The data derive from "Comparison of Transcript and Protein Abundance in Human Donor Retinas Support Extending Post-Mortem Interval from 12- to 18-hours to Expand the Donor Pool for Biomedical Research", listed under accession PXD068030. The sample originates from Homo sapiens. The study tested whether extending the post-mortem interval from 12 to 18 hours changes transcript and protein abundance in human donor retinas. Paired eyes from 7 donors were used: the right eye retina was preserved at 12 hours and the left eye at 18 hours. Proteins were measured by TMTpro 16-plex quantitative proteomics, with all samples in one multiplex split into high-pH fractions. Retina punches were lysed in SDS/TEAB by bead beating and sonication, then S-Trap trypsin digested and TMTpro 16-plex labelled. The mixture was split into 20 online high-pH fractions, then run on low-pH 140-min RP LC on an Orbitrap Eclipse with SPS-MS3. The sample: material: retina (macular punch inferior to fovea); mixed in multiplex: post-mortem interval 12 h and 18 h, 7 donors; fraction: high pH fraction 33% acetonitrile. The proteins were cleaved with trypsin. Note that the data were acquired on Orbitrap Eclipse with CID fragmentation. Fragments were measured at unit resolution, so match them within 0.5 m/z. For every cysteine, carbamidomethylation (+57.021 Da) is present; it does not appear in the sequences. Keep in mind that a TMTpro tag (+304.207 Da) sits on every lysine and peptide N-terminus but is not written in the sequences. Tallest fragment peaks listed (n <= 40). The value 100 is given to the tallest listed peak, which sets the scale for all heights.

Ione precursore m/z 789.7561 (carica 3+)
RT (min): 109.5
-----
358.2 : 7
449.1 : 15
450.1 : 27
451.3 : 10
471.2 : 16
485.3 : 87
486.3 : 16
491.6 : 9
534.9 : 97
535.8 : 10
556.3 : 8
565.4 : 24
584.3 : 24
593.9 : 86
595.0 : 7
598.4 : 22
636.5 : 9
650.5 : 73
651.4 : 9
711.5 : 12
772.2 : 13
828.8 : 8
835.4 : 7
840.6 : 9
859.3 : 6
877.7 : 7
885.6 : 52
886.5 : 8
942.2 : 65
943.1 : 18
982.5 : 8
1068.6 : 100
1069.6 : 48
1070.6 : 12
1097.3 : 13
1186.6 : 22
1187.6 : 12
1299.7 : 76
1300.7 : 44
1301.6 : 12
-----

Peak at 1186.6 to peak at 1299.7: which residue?
Subtraction gives 113.1, which matches the residue mass of leucine or isoleucine (L/I) (113.1).

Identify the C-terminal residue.
It is arginine (R).

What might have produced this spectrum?
QLCEFFGIPMEILPNVR
Reliability: near certain
Not ruled out: nothing close

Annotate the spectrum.
485.3 (y4), 534.9 (y9^2), 565.4 (b6^2), 593.9 (b7^2), 598.4 (y5), 650.5 (b8^2), 711.5 (y6), 828.8 (b11^2), 835.4 (b4), 840.6 (y7), 885.6 (b12^2), 942.2 (b13^2), 982.5 (b5), 1068.6 (y9), 1069.6 (y9 isotope), 1097.3 (b16^2), 1186.6 (b7), 1187.6 (b7 isotope), 1299.7 (b8), 1300.7 (b8 isotope)

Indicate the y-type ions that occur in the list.
y4, y5, y6, y7 and y9.

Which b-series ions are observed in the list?
b4, b5, b6, b7, b8, b11, b12, b13 and b16.